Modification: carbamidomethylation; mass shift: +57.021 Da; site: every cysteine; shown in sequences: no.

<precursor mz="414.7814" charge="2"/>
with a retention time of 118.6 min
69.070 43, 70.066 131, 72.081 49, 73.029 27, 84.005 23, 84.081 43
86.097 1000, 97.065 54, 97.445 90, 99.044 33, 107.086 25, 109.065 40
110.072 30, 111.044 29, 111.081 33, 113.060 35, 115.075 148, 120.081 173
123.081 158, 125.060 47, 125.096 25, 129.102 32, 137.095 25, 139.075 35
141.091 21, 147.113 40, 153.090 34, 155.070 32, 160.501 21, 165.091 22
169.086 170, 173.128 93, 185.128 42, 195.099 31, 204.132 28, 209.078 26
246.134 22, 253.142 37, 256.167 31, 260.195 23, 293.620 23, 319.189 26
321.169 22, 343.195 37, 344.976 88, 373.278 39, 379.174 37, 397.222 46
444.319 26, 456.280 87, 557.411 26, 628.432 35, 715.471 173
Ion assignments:
y1 +K: 147.113
y2 +L: 260.195
y3 +L: 373.278
y4 +A: 444.319
y5 +L: 557.411
y6 +A: 628.432
y7 +S: 715.471
b5: 456.280
y1-H2O: 129.102
a2: 173.128
internal AL: 185.128
internal ALA: 256.167
internal SALA: 343.195
Imm-K-NH3: 84.081
Imm-L/I: 86.097
Top candidate: ISALALLK (very strong)
Modifications: none
Formula: C39H73N9O10
Theoretical neutral mass: 827.5480 Da
Matched intensity: 47%
Backbone bonds with an ion: 7 of 7
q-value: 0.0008
Protein match: COP9 signalosome complex subunit 5 (Cops5, O35864)
Protein positions: 57-64
Observed mass: 827.548 Da

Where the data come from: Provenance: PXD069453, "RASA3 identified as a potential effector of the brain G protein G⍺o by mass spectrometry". Source species: Mus musculus. The sample: material: whole brain lysate immunoprecipitate; treatment: control IgG IP; extract: gel plug in-gel tryptic digest. Enzyme: trypsin. Fragment spectra were generated by HCD and measured on Q Exactive Plus.